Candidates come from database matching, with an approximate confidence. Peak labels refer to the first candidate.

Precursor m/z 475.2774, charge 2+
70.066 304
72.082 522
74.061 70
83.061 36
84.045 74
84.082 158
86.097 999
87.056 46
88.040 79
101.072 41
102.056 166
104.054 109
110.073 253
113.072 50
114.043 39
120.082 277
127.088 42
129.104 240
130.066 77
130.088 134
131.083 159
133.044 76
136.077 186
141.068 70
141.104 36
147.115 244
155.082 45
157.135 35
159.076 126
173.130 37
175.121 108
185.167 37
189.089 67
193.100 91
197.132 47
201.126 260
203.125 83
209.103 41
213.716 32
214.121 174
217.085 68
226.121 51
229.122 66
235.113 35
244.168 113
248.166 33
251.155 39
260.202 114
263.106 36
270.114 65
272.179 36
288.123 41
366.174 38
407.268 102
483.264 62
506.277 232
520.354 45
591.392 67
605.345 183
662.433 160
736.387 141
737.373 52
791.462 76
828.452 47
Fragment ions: y1 at 147.115 | y2 at 260.202 | y3 at 407.268 | y4 at 520.354 | y5 at 591.392 | y6 at 662.433 | y7 at 791.462 | b2 at 159.076 | b3 at 288.123 | y1-H2O at 129.104 | y1-NH3 at 130.088 | b2-H2O at 141.068 | b3-H2O at 270.114 | a2 at 131.083 | immonium E-H2O at 84.045 | immonium K-NH3 at 84.082 | immonium L/I at 86.097 | immonium E at 102.056 | immonium F at 120.082
First choice: ASEAALFLK
ID confidence: confident, 99%
Elemental formula: C44H72N10O13
Monoisotopic mass: 948.5280 Da
Precursor error: +12.9 ppm
Explained intensity: 44%
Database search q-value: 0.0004
Protein match: Epidermal growth factor receptor substrate 15-like 1 (EPS15L1, Q9UBC2)
Position in protein: 36-44
Species: Homo sapiens
Stretches of unproven order: A1-S2

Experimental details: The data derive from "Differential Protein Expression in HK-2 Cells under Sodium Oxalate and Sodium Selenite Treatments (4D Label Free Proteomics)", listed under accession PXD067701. Sample origin: Homo sapiens. Conditions of this sample: strain: HK-2; material: cells. Digestion of the proteins employed trypsin. The peptide ions were fragmented by HCD; the mass spectrometer was Q Exactive.